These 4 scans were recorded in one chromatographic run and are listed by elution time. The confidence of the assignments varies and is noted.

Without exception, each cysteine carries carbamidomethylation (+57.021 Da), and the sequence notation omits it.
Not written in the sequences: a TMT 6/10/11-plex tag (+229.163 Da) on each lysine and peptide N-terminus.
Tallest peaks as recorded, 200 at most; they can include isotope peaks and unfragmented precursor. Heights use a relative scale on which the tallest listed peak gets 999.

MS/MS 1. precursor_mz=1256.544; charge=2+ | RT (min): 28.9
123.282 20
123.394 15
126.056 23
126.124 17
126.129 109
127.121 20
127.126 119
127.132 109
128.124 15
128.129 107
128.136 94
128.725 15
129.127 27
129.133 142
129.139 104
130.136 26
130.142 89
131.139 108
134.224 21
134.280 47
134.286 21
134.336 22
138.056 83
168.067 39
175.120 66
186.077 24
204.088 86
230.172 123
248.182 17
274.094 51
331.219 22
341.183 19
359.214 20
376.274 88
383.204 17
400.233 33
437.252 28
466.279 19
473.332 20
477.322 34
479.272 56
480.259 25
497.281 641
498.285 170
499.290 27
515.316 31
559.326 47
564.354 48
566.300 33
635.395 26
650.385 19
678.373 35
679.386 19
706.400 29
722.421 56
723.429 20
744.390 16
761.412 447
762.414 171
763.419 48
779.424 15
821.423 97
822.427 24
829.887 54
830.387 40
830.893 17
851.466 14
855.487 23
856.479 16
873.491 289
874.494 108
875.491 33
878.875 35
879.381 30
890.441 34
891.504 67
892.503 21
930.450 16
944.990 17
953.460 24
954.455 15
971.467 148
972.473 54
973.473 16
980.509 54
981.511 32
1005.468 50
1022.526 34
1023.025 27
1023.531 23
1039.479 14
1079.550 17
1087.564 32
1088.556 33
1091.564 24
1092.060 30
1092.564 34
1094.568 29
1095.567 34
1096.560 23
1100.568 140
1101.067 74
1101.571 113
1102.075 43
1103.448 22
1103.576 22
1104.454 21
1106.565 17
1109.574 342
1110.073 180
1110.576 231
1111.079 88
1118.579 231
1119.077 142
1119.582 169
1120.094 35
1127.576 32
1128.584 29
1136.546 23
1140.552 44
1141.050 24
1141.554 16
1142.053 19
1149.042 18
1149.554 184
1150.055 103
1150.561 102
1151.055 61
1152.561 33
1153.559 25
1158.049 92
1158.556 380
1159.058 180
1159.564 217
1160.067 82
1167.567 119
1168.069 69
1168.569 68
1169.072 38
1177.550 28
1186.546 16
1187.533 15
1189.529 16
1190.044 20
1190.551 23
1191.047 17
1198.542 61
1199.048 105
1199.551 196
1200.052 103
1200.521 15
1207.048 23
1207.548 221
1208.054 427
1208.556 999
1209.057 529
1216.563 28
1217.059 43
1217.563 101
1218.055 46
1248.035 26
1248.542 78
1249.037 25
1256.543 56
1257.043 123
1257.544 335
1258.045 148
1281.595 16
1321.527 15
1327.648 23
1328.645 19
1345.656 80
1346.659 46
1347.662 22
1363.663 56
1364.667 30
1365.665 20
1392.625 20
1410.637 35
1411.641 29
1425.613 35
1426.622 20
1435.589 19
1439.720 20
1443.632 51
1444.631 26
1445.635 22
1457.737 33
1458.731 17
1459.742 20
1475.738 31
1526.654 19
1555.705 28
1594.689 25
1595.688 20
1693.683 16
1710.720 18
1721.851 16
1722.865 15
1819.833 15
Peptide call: ERYT[Phospho]PTETSS[Phospho]PPLS[Phospho]PPQR
Certainty: uncertain, 45%
Other candidates: ERYTPTETS[Phospho]S[Phospho]PPLS[Phospho]PPQR (outside chance, 30%); ERYTPTET[Phospho]SS[Phospho]PPLS[Phospho]PPQR (outside chance, 20%)
These differ only in where the modification sits.
Peak labels (best match): [(175.120, "y1"), (400.233, "y3"), (497.281, "y4"), (971.467, "y8"), (359.214, "b1"), (515.316, "b2"), (678.373, "b3"), (1186.546, "b7"), (383.204, "y3-NH3"), (479.272, "y4-H2O"), (480.259, "y4-NH3"), (566.300, "y5-H3PO4"), (679.386, "y6-H3PO4"), (873.491, "y8-H3PO4"), (953.460, "y8-H2O"), (1555.705, "y14-H3PO4"), (761.412, "b4-H3PO4"), (1039.479, "b6-H2O"), (1088.556, "b7-H3PO4"), (1443.632, "b10-H3PO4"), (331.219, "a1"), (650.385, "a3"), (1207.548, "precursor-H3PO4++"), (1248.035, "precursor-NH3++"), (1256.543, "precursor++"), (230.172, "intact tag"), (126.124, "reporter"), (126.129, "reporter"), (127.121, "reporter"), (127.126, "reporter"), (127.132, "reporter"), (128.124, "reporter"), (128.129, "reporter"), (128.136, "reporter"), (129.127, "reporter"), (129.133, "reporter"), (129.139, "reporter"), (130.136, "reporter"), (130.142, "reporter"), (131.139, "reporter"), (498.285, "y4 isotope"), (499.290, "y4 2nd isotope"), (762.414, "b4-H3PO4 isotope"), (763.419, "b4-H3PO4 2nd isotope"), (874.494, "y8-H3PO4 isotope"), (875.491, "y8-H3PO4 2nd isotope"), (972.473, "y8 isotope"), (973.473, "y8 2nd isotope"), (1208.054, "precursor-H3PO4++ isotope"), (1208.556, "precursor-H3PO4++ 2nd isotope"), (1209.057, "precursor-H3PO4++ 3rd isotope"), (1257.043, "precursor++ isotope"), (1257.544, "precursor++ 2nd isotope"), (1258.045, "precursor++ 3rd isotope"), (1444.631, "b10-H3PO4 isotope"), (1445.635, "b10-H3PO4 2nd isotope")]

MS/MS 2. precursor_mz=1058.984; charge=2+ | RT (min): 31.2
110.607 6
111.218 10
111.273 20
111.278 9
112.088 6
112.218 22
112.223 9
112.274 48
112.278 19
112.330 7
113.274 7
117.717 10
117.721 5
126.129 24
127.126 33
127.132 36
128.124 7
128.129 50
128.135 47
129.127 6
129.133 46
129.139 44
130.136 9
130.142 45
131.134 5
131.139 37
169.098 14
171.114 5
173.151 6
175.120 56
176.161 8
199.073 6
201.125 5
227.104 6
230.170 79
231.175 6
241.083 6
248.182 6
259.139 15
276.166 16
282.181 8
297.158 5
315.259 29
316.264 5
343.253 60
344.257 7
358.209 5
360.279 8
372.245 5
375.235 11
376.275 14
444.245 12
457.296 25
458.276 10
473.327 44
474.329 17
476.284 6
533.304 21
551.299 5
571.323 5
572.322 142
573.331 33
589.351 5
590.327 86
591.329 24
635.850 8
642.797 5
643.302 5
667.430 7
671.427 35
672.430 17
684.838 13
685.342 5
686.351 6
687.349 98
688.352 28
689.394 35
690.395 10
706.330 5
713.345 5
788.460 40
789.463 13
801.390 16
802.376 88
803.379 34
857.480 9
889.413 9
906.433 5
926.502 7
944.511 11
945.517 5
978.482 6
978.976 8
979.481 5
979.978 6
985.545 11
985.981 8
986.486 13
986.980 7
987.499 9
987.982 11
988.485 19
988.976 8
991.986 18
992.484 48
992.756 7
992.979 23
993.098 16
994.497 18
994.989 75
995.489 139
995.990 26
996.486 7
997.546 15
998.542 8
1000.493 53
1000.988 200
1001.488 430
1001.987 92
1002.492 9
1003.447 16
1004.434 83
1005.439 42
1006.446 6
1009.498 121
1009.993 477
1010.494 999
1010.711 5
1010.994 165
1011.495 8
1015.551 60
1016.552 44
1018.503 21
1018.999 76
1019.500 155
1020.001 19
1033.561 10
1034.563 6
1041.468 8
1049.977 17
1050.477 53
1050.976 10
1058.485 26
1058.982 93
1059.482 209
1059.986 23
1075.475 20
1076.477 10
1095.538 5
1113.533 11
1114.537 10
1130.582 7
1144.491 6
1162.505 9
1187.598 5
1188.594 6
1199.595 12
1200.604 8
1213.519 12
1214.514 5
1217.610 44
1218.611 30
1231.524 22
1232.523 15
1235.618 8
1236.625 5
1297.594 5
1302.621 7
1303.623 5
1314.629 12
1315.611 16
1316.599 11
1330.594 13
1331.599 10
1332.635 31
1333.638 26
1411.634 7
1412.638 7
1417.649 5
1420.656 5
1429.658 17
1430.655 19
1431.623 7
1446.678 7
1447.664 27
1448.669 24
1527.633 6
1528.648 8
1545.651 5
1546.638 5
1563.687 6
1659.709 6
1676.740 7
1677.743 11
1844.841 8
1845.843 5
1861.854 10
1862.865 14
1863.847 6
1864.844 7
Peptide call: LNDN[Deamidated]DSDAS[Phospho]SVVGGTVTR
Certainty: probable, 90%
Molecular formula: C79[13C]4H139N23[15N]O38P
Peak labels: [(175.120, "y1"), (276.166, "y2"), (375.235, "y3"), (476.284, "y4"), (533.304, "y5"), (590.327, "y6"), (689.394, "y7"), (788.460, "y8"), (1113.533, "y11"), (1545.651, "y15"), (343.253, "b1"), (457.296, "b2"), (572.322, "b3"), (687.349, "b4"), (802.376, "b5"), (889.413, "b6"), (1004.434, "b7"), (1075.475, "b8"), (1527.633, "b12"), (259.139, "y2-NH3"), (358.209, "y3-NH3"), (458.276, "y4-H2O"), (857.480, "y9-H2O"), (944.511, "y10-H3PO4"), (1015.551, "y11-H3PO4"), (1130.582, "y12-H3PO4"), (1217.610, "y13-H3PO4"), (1332.635, "y14-H3PO4"), (1447.664, "y15-H3PO4"), (1676.740, "y17-H3PO4"), (1144.491, "b9-H3PO4"), (1231.524, "b10-H3PO4"), (1330.594, "b11-H3PO4"), (1429.658, "b12-H3PO4"), (315.259, "a1"), (1009.993, "precursor-H3PO4++"), (1049.977, "precursor-H2O++"), (1050.477, "precursor-NH3++"), (1058.982, "precursor++"), (112.088, "imm R-NH3"), (230.170, "intact tag"), (126.129, "reporter"), (127.126, "reporter"), (127.132, "reporter"), (128.124, "reporter"), (128.129, "reporter"), (128.135, "reporter"), (129.127, "reporter"), (129.133, "reporter"), (129.139, "reporter"), (130.136, "reporter"), (130.142, "reporter"), (131.134, "reporter"), (131.139, "reporter"), (231.175, "intact tag isotope"), (316.264, "a1 isotope"), (344.257, "b1 isotope"), (591.329, "y6 isotope"), (688.352, "b4 isotope"), (690.395, "y7 isotope"), (789.463, "y8 isotope"), (803.379, "b5 isotope"), (945.517, "y10-H3PO4 isotope"), (1005.439, "b7 isotope"), (1006.446, "b7 2nd isotope"), (1010.494, "precursor-H3PO4++ isotope"), (1010.994, "precursor-H3PO4++ 2nd isotope"), (1011.495, "precursor-H3PO4++ 3rd isotope"), (1016.552, "y11-H3PO4 isotope"), (1050.976, "precursor-NH3++ isotope"), (1059.482, "precursor++ isotope"), (1059.986, "precursor++ 2nd isotope"), (1076.477, "b8 isotope"), (1114.537, "y11 isotope"), (1218.611, "y13-H3PO4 isotope"), (1232.523, "b10-H3PO4 isotope"), (1331.599, "b11-H3PO4 isotope"), (1333.638, "y14-H3PO4 isotope"), (1430.655, "b12-H3PO4 isotope"), (1448.669, "y15-H3PO4 isotope"), (1528.648, "b12 isotope"), (1677.743, "y17-H3PO4 isotope")]

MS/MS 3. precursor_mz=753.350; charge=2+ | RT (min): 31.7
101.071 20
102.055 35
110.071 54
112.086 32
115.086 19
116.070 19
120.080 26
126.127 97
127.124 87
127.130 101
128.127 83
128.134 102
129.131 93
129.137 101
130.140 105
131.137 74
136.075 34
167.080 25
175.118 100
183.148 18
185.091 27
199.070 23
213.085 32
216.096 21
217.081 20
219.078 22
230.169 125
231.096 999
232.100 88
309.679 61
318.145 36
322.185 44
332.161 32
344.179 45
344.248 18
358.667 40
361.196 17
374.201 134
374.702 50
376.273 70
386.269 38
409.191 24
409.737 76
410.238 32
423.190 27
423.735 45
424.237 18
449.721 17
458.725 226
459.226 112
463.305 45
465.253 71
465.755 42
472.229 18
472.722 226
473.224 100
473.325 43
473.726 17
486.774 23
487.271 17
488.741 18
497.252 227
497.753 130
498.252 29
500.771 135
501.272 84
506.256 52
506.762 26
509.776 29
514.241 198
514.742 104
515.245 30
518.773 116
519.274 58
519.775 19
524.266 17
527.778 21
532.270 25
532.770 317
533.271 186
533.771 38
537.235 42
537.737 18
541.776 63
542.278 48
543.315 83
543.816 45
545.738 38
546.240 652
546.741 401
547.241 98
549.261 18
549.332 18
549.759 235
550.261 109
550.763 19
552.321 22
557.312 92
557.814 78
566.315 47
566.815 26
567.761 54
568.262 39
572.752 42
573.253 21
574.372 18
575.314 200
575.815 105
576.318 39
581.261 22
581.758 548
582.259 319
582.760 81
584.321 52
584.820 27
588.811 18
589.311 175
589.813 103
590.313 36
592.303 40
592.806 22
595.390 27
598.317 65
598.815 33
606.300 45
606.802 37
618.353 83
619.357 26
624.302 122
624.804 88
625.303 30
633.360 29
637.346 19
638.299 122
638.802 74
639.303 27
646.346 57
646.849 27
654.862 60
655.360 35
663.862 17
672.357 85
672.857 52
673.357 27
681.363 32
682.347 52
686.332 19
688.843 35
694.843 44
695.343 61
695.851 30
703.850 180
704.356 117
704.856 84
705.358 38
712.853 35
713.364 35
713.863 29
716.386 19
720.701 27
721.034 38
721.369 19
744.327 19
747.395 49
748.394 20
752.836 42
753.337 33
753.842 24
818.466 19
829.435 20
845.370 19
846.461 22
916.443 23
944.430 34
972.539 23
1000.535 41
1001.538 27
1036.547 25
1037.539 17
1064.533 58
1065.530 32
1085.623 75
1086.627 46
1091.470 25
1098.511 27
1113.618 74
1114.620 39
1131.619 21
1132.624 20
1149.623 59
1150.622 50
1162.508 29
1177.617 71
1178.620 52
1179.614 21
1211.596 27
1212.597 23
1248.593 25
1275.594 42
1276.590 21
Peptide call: RYS[Phospho]EVM[Oxidation]ALPD
Certainty: secure, 99%
Molecular formula: C59[13C]4H102N14[15N]O23PS
Specificity: one end was not made by the enzyme
Peak labels: [(231.096, "y2"), (344.179, "y3"), (386.269, "b1"), (549.332, "b2"), (845.370, "b4"), (944.430, "b5"), (472.722, "b5++"), (1091.470, "b6"), (546.240, "b6++"), (1162.508, "b7"), (581.758, "b7++"), (1275.594, "b8"), (638.299, "b8++"), (213.085, "y2-H2O"), (498.252, "y5-CH4SO"), (618.353, "b3-H3PO4"), (747.395, "b4-H3PO4"), (846.461, "b5-H3PO4"), (423.735, "b5-H3PO4++"), (497.252, "b6-H3PO4++"), (537.235, "b6-H2O++"), (1064.533, "b7-H3PO4"), (1098.511, "b7-CH4SO"), (532.770, "b7-H3PO4++"), (572.752, "b7-H2O++"), (1177.617, "b8-H3PO4"), (1211.596, "b8-CH4SO"), (589.311, "b8-H3PO4++"), (916.443, "a5"), (219.078, "int(M[Oxidation]A)"), (318.145, "int(VM[Oxidation]A)"), (332.161, "int(M[Oxidation]AL)"), (102.055, "imm E"), (112.086, "imm R-NH3"), (136.075, "imm Y"), (230.169, "intact tag"), (126.127, "reporter"), (127.124, "reporter"), (127.130, "reporter"), (128.127, "reporter"), (128.134, "reporter"), (129.131, "reporter"), (129.137, "reporter"), (130.140, "reporter"), (131.137, "reporter"), (232.100, "y2 isotope"), (424.237, "b5-H3PO4++ isotope"), (473.224, "b5++ isotope"), (473.726, "b5++ 2nd isotope"), (497.753, "b6-H3PO4++ isotope"), (533.271, "b7-H3PO4++ isotope"), (533.771, "b7-H3PO4++ 2nd isotope"), (537.737, "b6-H2O++ isotope"), (546.741, "b6++ isotope"), (547.241, "b6++ 2nd isotope"), (573.253, "b7-H2O++ isotope"), (582.259, "b7++ isotope"), (582.760, "b7++ 2nd isotope"), (589.813, "b8-H3PO4++ isotope"), (590.313, "b8-H3PO4++ 2nd isotope"), (619.357, "b3-H3PO4 isotope"), (638.802, "b8++ isotope"), (639.303, "b8++ 2nd isotope"), (748.394, "b4-H3PO4 isotope"), (1065.530, "b7-H3PO4 isotope"), (1178.620, "b8-H3PO4 isotope"), (1179.614, "b8-H3PO4 2nd isotope"), (1212.597, "b8-CH4SO isotope"), (1276.590, "b8 isotope")]

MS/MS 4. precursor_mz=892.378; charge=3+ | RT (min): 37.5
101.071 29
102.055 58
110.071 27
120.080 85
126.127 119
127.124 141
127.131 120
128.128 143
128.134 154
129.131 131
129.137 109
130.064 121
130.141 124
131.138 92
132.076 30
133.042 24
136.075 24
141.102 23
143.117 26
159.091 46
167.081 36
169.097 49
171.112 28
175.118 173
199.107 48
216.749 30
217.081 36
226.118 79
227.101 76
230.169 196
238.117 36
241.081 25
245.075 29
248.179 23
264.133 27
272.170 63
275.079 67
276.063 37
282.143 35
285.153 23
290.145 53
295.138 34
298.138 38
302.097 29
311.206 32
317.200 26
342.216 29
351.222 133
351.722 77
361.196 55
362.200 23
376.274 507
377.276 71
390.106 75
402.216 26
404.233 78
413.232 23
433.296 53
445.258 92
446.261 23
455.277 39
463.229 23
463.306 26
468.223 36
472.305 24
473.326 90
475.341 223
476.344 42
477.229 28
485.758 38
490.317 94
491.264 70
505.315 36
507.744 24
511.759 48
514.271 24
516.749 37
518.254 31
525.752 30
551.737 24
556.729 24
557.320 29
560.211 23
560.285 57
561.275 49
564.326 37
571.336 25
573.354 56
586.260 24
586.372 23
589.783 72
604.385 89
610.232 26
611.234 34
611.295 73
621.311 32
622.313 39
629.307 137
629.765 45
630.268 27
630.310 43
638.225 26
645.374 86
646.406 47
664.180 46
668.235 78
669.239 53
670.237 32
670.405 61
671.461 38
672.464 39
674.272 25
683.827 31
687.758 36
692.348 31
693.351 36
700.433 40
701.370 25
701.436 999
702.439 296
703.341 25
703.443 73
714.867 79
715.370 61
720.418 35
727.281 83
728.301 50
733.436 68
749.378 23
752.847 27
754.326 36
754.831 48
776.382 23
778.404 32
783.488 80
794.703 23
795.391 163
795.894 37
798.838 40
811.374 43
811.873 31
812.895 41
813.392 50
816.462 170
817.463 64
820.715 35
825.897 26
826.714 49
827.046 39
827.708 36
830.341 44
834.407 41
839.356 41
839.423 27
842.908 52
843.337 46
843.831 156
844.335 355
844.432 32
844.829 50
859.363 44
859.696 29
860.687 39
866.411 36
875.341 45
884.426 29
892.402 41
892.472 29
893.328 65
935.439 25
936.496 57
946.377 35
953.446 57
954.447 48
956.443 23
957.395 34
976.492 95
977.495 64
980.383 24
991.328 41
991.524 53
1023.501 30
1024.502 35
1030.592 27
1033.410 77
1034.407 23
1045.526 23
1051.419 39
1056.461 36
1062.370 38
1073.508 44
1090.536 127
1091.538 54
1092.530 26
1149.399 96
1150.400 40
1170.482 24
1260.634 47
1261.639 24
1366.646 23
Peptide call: SSSS[Phospho]S[Phospho]PS[Phospho]ASPAGLNCDPEVK
Certainty: uncertain, 50%
Other candidates: SSSS[Phospho]S[Phospho]PSAS[Phospho]PAGLNCDPEVK (uncertain, 45%)
These differ only in where the modification sits.
Peak labels (best match): [(376.274, "y1"), (475.341, "y2"), (604.385, "y3"), (701.436, "y4"), (351.222, "y4++"), (816.462, "y5"), (976.492, "y6"), (1090.536, "y7"), (1260.634, "y9"), (714.867, "y11++"), (317.200, "b1"), (404.233, "b2"), (491.264, "b3"), (586.372, "y3-H2O"), (342.216, "y4-H2O++"), (1073.508, "y7-NH3"), (622.313, "y9-NH3++"), (749.378, "y12-H2O++"), (560.285, "b4-H3PO4"), (727.281, "b5-H3PO4"), (991.328, "b7-H3PO4"), (1062.370, "b8-H3PO4"), (1149.399, "b9-H3PO4"), (226.118, "int(PAG)"), (285.153, "int(GLN)"), (390.106, "int(NCD)"), (102.055, "imm E"), (133.042, "imm C(cam)"), (230.169, "intact tag"), (126.127, "reporter"), (127.124, "reporter"), (127.131, "reporter"), (128.128, "reporter"), (128.134, "reporter"), (129.131, "reporter"), (129.137, "reporter"), (130.141, "reporter"), (131.138, "reporter"), (351.722, "y4++ isotope"), (377.276, "y1 isotope"), (476.344, "y2 isotope"), (702.439, "y4 isotope"), (703.443, "y4 2nd isotope"), (715.370, "y11++ isotope"), (817.463, "y5 isotope"), (977.495, "y6 isotope"), (1091.538, "y7 isotope"), (1150.400, "b9-H3PO4 isotope"), (1261.639, "y9 isotope")]

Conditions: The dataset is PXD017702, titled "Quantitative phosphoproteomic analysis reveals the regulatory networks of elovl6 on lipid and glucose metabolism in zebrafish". Sampled organism(s): Danio rerio. Experimental condition: material: liver; extract: IMAC phosphopeptide enrichment; tmt mix: wild type and elovl6 knockout livers. For digestion, trypsin was used. The spectra come from Q Exactive Plus, and fragmentation was by HCD.